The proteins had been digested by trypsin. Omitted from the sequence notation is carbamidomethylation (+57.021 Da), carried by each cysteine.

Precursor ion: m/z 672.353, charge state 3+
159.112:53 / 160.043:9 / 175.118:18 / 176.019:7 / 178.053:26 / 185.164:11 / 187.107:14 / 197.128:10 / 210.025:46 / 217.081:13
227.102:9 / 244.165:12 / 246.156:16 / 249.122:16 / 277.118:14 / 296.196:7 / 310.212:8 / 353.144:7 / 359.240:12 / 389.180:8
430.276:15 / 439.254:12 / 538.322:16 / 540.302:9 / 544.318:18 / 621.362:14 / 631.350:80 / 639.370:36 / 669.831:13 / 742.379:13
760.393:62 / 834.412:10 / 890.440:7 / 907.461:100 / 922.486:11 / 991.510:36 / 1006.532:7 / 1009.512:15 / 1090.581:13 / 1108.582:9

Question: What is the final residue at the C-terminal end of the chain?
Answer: Arginine, symbol R.

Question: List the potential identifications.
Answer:
* VPVLETPEGSVFESNAIAR (99%)

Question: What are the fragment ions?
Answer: 175.118 -> y1, 246.156 -> y2, 359.240 -> y3, 430.276 -> y4, 544.318 -> y5, 631.350 -> y6, 760.393 -> y7, 907.461 -> y8, 1006.532 -> y9, 197.128 -> b2, 296.196 -> b3, 538.322 -> b5, 639.370 -> b6, 922.486 -> b9, 1009.512 -> b10, 1108.582 -> b11, 742.379 -> y7-H2O, 890.440 -> y8-NH3, 621.362 -> b6-H2O, 991.510 -> b10-H2O, 1090.581 -> b11-H2O, 159.112 -> int SV-CO, 187.107 -> int SV, 217.081 -> int ES, 227.102 -> int PE, 249.122 -> int FE-CO, 277.118 -> int FE, 310.212 -> int PVL, 439.254 -> int PVLE, 540.302 -> int PVLET

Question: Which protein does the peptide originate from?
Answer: Probable elongation factor 1-gamma 1 (At1g09640, O04487), residues 54 to 72.

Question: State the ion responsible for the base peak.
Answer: Identity of m/z 907.461: y8 - the last 8 residues (FESNAIAR), charge 1+.